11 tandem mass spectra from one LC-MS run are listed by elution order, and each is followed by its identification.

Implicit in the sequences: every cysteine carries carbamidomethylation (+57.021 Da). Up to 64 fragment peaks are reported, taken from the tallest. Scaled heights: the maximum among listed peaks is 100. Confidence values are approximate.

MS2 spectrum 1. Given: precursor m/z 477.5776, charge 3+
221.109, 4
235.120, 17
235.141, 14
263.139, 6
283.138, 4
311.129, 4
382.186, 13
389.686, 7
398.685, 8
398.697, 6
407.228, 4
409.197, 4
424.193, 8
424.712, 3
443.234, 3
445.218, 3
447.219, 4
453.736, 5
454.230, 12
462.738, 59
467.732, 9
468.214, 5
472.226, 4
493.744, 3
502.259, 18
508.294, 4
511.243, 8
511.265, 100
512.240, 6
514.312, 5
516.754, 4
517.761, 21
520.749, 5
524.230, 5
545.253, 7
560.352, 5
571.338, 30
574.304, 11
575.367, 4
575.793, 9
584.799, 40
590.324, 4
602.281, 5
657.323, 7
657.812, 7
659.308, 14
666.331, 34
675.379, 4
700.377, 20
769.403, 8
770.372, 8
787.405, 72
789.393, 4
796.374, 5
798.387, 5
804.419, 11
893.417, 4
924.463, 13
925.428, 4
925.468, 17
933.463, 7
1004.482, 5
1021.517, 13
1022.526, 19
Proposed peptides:
1) VYFPHSEGPNRK (confident, 99%)
Formula: C65H95N19O18
Backbone bonds with an ion: 8 of 11
What each peak is:
- int PH, 235.120
- a2, 235.141
- b2, 263.139
- int FPH, 382.186
- y8-18^2+, 453.736
- y8-17^2+, 454.230
- y8^2+, 462.738
- y9-18^2+, 502.259
- y9^2+, 511.265
- y4, 514.312
- int YFPH, 545.253
- y5, 571.338
- y10-18^2+, 575.793
- y10^2+, 584.799
- y11-18^2+, 657.323
- y11-17^2+, 657.812
- y11^2+, 666.331
- y6, 700.377
- y7-18, 769.403
- y7-17, 770.372
- y7, 787.405
- y8, 924.463
- y9-17, 1004.482
- y9, 1021.517

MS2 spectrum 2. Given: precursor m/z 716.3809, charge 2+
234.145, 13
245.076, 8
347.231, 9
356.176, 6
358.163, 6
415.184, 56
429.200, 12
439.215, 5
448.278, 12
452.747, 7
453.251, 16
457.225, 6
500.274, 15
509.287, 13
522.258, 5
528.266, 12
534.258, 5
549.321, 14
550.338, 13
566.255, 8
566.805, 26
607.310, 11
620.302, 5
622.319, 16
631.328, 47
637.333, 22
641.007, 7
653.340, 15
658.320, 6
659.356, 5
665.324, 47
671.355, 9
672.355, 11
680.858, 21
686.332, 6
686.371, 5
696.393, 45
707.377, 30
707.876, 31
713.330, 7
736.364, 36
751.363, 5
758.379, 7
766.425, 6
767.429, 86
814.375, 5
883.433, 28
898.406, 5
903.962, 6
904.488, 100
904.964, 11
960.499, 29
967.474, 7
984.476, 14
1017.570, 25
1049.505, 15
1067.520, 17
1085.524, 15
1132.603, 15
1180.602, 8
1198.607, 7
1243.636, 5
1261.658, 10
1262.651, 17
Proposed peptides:
1) AVEDIHAFTTISK (confident, 99%)
Formula: C64H102N16O21
Backbone bonds with an ion: 11 of 12
What each peak is:
- y2, 234.145
- int ED, 245.076
- y3, 347.231
- int EDI, 358.163
- b4, 415.184
- y4, 448.278
- y8^2+, 452.747
- a5, 500.274
- y9^2+, 509.287
- b5, 528.266
- b10-18^2+, 534.258
- y5, 549.321
- y10^2+, 566.805
- y11-18^2+, 622.319
- y11^2+, 631.328
- a6, 637.333
- b6, 665.324
- y12-17^2+, 672.355
- y12^2+, 680.858
- y6, 696.393
- parent-18^2+, 707.377
- parent-17^2+, 707.876
- b7, 736.364
- y7, 767.429
- b8, 883.433
- y8, 904.488
- b9, 984.476
- y9, 1017.570
- b10-18, 1067.520
- b10, 1085.524
- y10, 1132.603
- b11-18, 1180.602
- b11, 1198.607
- y11-18, 1243.636
- y11, 1261.658

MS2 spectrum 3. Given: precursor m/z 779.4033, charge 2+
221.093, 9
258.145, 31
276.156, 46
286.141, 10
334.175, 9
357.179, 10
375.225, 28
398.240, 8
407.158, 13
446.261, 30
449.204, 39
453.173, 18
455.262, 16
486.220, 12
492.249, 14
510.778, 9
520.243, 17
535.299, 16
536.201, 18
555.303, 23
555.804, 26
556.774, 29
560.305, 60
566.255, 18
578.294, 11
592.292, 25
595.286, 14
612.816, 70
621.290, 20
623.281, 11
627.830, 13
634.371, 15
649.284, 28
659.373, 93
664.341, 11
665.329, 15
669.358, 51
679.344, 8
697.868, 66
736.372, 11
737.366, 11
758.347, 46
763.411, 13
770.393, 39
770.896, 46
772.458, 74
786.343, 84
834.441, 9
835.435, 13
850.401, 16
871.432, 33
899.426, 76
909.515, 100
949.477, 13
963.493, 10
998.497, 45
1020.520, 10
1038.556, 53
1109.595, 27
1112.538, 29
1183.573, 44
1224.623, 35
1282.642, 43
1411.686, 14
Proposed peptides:
1) YGIDAEHIVNAVEK (confident, 99%)
Formula: C69H108N18O23
Backbone bonds with an ion: 13 of 13
What each peak is:
- b2, 221.093
- y2-18, 258.145
- y2, 276.156
- int GID, 286.141
- b3, 334.175
- int GIDA, 357.179
- y3, 375.225
- int IVNA, 398.240
- y4, 446.261
- b4, 449.204
- int DAEH, 453.173
- y8^2+, 455.262
- a5, 492.249
- y9-18^2+, 510.778
- b5, 520.243
- y10^2+, 555.303
- y10^2+ iso1, 555.804
- b10^2+, 556.774
- y5, 560.305
- b11^2+, 592.292
- y11^2+, 612.816
- a6, 621.290
- b6, 649.284
- y6, 659.373
- y12^2+, 669.358
- y13^2+, 697.868
- a7, 758.347
- parent-18^2+, 770.393
- parent-18^2+ iso1, 770.896
- y7, 772.458
- b7, 786.343
- a8, 871.432
- b8, 899.426
- y8, 909.515
- b9, 998.497
- y9, 1038.556
- y10, 1109.595
- b10, 1112.538
- b11, 1183.573
- y11, 1224.623
- b12, 1282.642
- b13, 1411.686

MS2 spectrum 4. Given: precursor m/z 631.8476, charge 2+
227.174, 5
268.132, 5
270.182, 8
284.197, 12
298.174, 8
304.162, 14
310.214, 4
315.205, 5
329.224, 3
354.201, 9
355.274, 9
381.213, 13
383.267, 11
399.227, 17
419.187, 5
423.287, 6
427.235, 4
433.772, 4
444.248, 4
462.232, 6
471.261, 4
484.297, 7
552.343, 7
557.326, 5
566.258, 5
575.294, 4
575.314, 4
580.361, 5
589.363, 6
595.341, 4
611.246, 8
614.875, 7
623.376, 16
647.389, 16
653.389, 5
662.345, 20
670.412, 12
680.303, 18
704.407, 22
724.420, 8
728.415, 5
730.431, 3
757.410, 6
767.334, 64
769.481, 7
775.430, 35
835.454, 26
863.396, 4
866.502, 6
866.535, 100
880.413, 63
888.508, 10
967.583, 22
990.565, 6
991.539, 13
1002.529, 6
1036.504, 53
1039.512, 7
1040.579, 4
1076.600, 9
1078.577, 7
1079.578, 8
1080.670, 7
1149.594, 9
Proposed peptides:
1) ILGVISNFDER (probable, 90%)
Formula: C56H91N15O18
Backbone bonds with an ion: 9 of 10
What each peak is:
- b2, 227.174
- int LGV, 270.182
- b3, 284.197
- y2, 304.162
- a4, 355.274
- b4, 383.267
- y3, 419.187
- y4, 566.258
- y10^2+, 575.294
- y5, 680.303
- y6, 767.334
- y7-17, 863.396
- y7, 880.413
- y9, 1036.504
- y10, 1149.594

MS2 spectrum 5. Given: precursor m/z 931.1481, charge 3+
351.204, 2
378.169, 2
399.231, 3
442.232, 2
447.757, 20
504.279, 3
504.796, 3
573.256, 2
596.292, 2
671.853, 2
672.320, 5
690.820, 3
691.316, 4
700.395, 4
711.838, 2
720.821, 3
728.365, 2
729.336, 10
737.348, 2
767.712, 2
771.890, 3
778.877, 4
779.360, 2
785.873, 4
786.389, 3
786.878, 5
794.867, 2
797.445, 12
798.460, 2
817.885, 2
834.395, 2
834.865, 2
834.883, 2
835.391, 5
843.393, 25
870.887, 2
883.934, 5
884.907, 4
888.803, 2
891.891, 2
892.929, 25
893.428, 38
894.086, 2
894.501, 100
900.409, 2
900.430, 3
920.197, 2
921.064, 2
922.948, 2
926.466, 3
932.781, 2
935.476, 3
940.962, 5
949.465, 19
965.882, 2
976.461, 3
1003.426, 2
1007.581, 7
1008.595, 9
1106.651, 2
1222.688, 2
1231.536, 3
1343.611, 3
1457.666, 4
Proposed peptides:
1) VENQYGTHTAEINIDVLPPPVTQQK (probable, 90%)
Formula: C123H195N33O41
Backbone bonds with an ion: 10 of 24
What each peak is:
- y7^2+, 399.231
- int NIDV, 442.232
- y8^2+, 447.757
- y4, 504.279
- b12^2+, 672.320
- b6, 691.316
- y6, 700.395
- b13-17^2+, 720.821
- b13^2+, 729.336
- b14^2+, 785.873
- y7, 797.445
- b15-18^2+, 834.395
- b15-17^2+, 834.883
- b15^2+, 843.393
- b16-18^2+, 883.934
- b16^2+, 892.929
- b16^2+ iso1, 893.428
- y8, 894.501
- b17-17^2+, 940.962
- b17^2+, 949.465
- y9, 1007.581
- y10, 1106.651
- b12, 1343.611
- b13, 1457.666

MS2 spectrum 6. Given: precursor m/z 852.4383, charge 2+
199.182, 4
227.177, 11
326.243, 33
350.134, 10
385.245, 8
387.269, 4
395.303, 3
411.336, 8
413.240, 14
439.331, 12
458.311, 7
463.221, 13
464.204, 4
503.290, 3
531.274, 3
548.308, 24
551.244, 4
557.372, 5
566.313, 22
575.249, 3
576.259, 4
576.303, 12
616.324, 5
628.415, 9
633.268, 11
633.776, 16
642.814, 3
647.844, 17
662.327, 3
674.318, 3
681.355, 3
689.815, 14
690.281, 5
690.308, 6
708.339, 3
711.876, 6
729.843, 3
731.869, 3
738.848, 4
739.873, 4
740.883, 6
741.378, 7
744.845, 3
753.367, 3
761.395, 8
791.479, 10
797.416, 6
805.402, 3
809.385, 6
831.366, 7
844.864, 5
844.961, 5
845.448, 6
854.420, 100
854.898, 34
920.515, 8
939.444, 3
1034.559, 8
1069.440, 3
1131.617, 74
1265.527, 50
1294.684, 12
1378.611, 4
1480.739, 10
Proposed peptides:
1) ILVIPDDETMLSSDR (probable, 90%)
Formula: C72H122N18O27S
Backbone bonds with an ion: 6 of 14
What each peak is:
- a2, 199.182
- b2, 227.177
- b3, 326.243
- a4, 411.336
- b4, 439.331
- y4, 464.204
- y11^2+, 633.268
- y12^2+, 689.815
- y6, 708.339
- y7, 809.385
- y11, 1265.527
- y12, 1378.611

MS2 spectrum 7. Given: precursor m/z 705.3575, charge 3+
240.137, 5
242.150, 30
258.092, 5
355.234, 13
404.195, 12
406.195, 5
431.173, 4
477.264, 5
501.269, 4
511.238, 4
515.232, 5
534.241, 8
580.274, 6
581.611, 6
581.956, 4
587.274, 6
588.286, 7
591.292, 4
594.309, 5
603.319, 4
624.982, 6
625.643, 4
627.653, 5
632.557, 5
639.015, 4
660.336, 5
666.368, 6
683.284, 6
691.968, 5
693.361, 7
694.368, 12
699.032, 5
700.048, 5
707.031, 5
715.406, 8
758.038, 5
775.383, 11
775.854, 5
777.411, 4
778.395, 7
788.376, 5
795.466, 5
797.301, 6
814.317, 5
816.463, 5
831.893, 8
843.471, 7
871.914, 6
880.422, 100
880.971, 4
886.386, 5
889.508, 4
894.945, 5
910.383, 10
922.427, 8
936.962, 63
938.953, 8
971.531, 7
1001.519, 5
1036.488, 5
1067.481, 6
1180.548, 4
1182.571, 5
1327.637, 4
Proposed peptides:
1) LQLPSTFFLYENKEPCK (confident, 99%)
Formula: C98H148N22O28S
Backbone bonds with an ion: 8 of 16
What each peak is:
- b2, 242.150
- int PC, 258.092
- b3, 355.234
- y3, 404.195
- int LYE, 406.195
- y4-18, 515.232
- y8^2+, 534.241
- int PSTFF, 580.274
- y15^3+, 624.982
- int PSTFFL, 693.361
- y6, 775.383
- y12^2+, 788.376
- y13^2+, 831.893
- y14-17^2+, 871.914
- y14^2+, 880.422
- y15^2+, 936.962
- y8, 1067.481
- y10, 1327.637

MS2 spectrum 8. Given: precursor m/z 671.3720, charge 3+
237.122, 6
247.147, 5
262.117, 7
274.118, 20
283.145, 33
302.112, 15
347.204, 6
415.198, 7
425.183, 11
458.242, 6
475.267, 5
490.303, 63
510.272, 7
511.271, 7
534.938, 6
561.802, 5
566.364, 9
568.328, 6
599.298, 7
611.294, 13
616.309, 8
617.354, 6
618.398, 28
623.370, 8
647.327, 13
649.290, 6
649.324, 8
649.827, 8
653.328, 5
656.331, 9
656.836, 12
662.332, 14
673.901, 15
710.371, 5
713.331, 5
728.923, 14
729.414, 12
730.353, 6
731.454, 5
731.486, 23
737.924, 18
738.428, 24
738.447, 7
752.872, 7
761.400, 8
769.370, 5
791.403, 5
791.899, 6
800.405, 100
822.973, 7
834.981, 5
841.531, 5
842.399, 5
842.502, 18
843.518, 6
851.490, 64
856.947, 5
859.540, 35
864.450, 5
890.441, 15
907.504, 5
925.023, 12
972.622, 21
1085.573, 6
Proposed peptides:
1) YFGGIQTCLLQLKPVFK (confident, 99%)
Formula: C96H150N22O23S
Backbone bonds with an ion: 12 of 16
What each peak is:
- int FGG, 262.117
- a2, 283.145
- b4, 425.183
- y4, 490.303
- y5, 618.398
- y10^2+, 623.370
- b6-17, 649.290
- y11^2+, 673.901
- y12-18^2+, 728.923
- y12-17^2+, 729.414
- y6, 731.486
- y12^2+, 737.924
- y12^2+ iso1, 738.428
- y14^2+, 822.973
- y7-17, 842.502
- y15^2+, 851.490
- y7, 859.540
- y16^2+, 925.023
- y8, 972.622

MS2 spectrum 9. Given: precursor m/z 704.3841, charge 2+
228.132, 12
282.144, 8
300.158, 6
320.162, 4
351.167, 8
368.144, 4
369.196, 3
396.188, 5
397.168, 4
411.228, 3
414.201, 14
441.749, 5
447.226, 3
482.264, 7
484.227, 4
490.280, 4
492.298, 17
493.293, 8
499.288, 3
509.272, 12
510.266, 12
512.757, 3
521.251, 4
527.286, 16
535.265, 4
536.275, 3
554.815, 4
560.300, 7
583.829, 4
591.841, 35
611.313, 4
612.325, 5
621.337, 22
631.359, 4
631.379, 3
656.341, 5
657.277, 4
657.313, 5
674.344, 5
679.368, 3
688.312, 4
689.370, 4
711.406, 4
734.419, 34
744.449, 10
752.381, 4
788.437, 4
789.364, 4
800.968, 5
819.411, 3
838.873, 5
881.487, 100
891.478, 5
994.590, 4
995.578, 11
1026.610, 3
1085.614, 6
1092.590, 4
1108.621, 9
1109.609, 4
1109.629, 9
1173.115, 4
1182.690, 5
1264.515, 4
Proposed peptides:
1) EGINIFLEGFIR (confident, 99%)
Formula: C66H102N16O18
Backbone bonds with an ion: 6 of 11
What each peak is:
- b3-18, 282.144
- b3, 300.158
- b4-18, 396.188
- b4-17, 397.168
- b4, 414.201
- int FLEG, 447.226
- y4, 492.298
- a5, 499.288
- b5-18, 509.272
- b5-17, 510.266
- b5, 527.286
- y9^2+, 554.815
- y5, 621.337
- y11-17^2+, 631.359
- b6-18, 656.341
- b6, 674.344
- y6, 734.419
- y7, 881.487
- y8, 994.590
- y9, 1108.621
- y9 iso1, 1109.629

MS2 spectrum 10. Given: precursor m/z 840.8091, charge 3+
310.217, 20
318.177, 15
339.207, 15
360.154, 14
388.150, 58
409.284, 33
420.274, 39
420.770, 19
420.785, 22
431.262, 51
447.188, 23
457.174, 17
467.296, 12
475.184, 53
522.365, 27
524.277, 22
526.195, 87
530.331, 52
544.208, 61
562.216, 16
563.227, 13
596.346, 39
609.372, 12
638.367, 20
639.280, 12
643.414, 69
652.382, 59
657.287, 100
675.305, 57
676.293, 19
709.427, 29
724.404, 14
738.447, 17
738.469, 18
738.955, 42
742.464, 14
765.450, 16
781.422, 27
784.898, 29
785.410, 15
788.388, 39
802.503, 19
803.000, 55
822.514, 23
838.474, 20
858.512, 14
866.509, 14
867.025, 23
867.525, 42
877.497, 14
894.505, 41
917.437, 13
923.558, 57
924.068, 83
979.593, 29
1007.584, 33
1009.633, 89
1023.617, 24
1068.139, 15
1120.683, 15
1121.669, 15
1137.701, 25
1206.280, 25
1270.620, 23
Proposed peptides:
1) (pyro)-QEFSSLLEKPQLQGIPVLVLGNK (confident, 99%)
Formula: C116H190N28O34
Backbone bonds with an ion: 16 of 22
What each peak is:
- y3, 318.177
- a3, 360.154
- b3, 388.150
- int PVLV, 409.284
- y8^2+, 420.274
- y4, 431.262
- a4, 447.188
- b4-18, 457.174
- int KPQL, 467.296
- b4, 475.184
- int PVLVL, 522.365
- y5, 530.331
- b5-18, 544.208
- b5, 562.216
- y6, 643.414
- b6-18, 657.287
- b6, 675.305
- y14^2+, 738.447
- b14^2+, 784.898
- b7, 788.388
- y15^2+, 802.503
- y8-17, 822.514
- y16-17^2+, 858.512
- y16^2+, 867.025
- y16^2+ iso1, 867.525
- b8, 917.437
- y17^2+, 923.558
- y10, 1009.633
- y19^2+, 1023.617
- y11-17, 1120.683
- y11, 1137.701
- b11, 1270.620

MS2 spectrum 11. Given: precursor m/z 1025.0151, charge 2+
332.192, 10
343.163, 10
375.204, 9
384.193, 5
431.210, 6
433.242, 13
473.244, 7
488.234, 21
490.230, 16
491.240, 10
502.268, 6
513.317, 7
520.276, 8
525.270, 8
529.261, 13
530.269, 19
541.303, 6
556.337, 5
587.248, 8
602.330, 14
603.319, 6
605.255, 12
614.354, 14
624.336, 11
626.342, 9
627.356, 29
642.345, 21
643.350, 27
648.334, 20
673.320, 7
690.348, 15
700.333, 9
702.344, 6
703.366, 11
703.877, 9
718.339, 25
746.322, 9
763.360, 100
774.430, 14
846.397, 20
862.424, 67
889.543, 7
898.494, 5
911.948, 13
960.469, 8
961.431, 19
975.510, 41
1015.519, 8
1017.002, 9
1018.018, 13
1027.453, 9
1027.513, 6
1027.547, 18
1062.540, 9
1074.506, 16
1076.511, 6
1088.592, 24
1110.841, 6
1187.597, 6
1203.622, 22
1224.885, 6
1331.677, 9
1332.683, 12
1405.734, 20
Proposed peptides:
1) GGLFDDLQDLLVDQSTGQK (confident, 99%)
Formula: C88H141N23O33
Backbone bonds with an ion: 13 of 18
What each peak is:
- y3, 332.192
- int VDQ, 343.163
- b4, 375.204
- y4, 433.242
- b5, 490.230
- y5-18, 502.268
- y5, 520.276
- b6-18, 587.248
- b6, 605.255
- y6, 648.334
- a7, 690.348
- b7-18, 700.333
- b7, 718.339
- y7-17, 746.322
- y7, 763.360
- b8, 846.397
- y8, 862.424
- b9, 961.431
- y9, 975.510
- b10, 1074.506
- y10, 1088.592
- b11, 1187.597
- y11, 1203.622
- y12, 1331.677
- y12 iso1, 1332.683

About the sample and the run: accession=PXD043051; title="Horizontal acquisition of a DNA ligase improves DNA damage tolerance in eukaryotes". Sample origin: Adineta vaga. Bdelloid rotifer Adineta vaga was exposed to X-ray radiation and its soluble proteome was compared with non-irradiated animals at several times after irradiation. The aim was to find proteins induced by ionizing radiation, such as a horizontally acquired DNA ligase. Sample conditions: material: whole animal soluble protein extract. Proteins were digested with trypsin. The measurements were made on timsTOF Pro.